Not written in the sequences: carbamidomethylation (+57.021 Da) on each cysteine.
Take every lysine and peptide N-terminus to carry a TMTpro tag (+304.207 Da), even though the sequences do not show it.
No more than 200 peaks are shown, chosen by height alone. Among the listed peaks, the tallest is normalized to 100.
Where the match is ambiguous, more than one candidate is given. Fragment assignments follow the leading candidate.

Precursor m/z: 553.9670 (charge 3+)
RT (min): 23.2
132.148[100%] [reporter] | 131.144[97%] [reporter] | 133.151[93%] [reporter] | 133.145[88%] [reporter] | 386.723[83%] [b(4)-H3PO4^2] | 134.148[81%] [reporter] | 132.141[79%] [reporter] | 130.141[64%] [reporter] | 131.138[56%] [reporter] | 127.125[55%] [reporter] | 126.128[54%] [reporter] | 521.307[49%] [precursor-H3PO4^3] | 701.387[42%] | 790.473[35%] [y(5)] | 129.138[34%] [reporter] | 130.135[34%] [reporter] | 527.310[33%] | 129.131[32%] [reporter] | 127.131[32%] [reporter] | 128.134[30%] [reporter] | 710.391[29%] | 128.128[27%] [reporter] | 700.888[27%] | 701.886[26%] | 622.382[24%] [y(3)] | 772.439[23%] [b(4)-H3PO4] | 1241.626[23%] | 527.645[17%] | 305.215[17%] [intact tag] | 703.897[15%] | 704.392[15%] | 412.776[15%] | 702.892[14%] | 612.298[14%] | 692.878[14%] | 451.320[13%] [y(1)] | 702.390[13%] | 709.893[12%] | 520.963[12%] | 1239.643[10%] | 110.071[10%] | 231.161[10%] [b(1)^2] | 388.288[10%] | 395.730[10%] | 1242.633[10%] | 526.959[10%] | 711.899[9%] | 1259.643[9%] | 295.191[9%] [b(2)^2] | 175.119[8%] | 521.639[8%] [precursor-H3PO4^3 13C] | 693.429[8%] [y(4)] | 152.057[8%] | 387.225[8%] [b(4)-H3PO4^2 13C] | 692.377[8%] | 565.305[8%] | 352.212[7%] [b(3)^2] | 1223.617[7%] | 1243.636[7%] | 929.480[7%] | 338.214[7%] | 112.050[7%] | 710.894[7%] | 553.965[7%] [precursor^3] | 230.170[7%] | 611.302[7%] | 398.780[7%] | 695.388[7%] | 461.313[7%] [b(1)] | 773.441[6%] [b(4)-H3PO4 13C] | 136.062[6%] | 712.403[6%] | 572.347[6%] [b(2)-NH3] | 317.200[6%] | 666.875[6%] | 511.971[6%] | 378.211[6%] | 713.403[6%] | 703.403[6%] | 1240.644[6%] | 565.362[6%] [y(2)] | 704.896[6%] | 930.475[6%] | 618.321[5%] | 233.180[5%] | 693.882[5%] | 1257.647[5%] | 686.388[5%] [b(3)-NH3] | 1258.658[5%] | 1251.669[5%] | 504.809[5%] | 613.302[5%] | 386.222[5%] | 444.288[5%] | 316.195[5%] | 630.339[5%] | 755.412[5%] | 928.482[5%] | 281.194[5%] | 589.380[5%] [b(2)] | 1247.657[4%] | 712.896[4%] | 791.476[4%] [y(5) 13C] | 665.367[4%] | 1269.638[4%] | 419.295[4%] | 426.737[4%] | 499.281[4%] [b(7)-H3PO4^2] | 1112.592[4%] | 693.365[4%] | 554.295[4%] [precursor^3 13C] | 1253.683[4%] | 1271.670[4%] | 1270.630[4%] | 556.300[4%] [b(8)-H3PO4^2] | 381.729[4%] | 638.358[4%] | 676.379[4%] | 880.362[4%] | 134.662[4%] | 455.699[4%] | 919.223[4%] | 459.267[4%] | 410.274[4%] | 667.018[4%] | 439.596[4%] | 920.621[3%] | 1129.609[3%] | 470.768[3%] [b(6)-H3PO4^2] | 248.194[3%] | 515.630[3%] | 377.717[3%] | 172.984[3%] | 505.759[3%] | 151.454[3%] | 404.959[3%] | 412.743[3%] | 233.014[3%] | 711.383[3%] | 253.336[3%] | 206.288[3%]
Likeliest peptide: RQNS[Phospho]PAGNK
Reliability: 99%
Alternatives: none close
Chemical formula: C54[13C]14H117N18[15N]4O23P
Theoretical neutral mass: 1658.8751 Da
Explained intensity: 63%
Bonds covered: 8 of 8
Organism: Homo sapiens
Observed mass: 1658.879 Da
Cleavage: one end was not made by the enzyme
Order taken from the database: none

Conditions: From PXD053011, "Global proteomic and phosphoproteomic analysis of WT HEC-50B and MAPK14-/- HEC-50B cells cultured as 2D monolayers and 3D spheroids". The sample derives from Homo sapiens. The enzyme used for digestion was trypsin. Mass spectrometer: Orbitrap Exploris 480. Fragmentation method: HCD.